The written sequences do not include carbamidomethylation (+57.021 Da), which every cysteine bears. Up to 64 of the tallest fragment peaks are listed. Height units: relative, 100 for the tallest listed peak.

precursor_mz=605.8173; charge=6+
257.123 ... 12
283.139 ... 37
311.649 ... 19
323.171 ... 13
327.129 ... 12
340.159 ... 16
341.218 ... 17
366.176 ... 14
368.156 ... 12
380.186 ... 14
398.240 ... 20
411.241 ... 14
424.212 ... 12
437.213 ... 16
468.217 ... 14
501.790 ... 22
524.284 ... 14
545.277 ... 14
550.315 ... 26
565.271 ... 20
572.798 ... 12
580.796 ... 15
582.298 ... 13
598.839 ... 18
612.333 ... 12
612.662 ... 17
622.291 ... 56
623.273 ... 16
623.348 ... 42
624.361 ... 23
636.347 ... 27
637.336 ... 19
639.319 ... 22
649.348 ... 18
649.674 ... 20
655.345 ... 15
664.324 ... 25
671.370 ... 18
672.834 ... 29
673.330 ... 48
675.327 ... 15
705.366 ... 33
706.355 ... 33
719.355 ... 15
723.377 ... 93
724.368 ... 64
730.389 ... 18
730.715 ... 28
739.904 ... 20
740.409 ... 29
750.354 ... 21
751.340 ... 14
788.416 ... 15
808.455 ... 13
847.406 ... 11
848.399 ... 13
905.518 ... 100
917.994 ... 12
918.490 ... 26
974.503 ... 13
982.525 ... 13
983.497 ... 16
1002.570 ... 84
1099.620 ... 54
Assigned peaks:
ion	m/z
y(3) +PPK	341.22
y(4) +G	398.24
y(6) +PQ	623.35
y(8) +GK	808.46
y(9) +P	905.52
y(10) +P	1002.57
y(10)++	501.79
y(11) +P	1099.62
y(11)++	550.32
y(12)++ +P	598.84
y(15)++ +PQG	739.90
y(19)++	917.99
y(19)+++	612.33
b(4)	411.24
b(6) +PQ	636.35
b(7) +S	723.38
b(10) +PPG	974.50
b(14)++	672.83
b(7)-H2O	705.37
b(7)-NH3	706.36
b(14)-NH3++	664.32
int(QQ)	257.12
int(PQG)	283.14
int(PPQ)	323.17
int(PGNA)	340.16
int(PPGN)	366.18
int(PPGNA)	437.21
int(PGNAQ)	468.22
int(PPGNAQ)	565.27
y(19)+++ iso1	612.66
b(14)++ iso1	673.33
y(15)++ iso1	740.41
y(19)++ iso1	918.49
Possible sequences:
* KPQGPQSPPGNAQGPPQQGGNKPQGPPPPGKPQGPPK isolated at M+1 (confidence 35%)
* KPQGPQSPPGN(+0.98)AQGPPQQGGNKPQGPPPPGKPQGPPK (confidence 15%)
* KPQGPQSPPGNAQGPPQQGGN(+0.98)KPQGPPPPGKPQGPPK (confidence 15%)
* KPQGPQSPPGNAQGPPQQ(+0.98)GGNKPQGPPPPGKPQGPPK (confidence 10%)
Observed mass: 3628.860 Da (M+1 peak)

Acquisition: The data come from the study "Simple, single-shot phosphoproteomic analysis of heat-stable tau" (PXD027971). Species listed for the study: Macaca mulatta and Rattus norvegicus. Sample details: material: dorsolateral prefrontal cortex; time: 19.5 years of age; age group: aged, low tau phosphorylation; extract: heat-stable fraction, TiO2 phosphopeptide enrichment. Protease used: trypsin. The measurements were made on Q Exactive.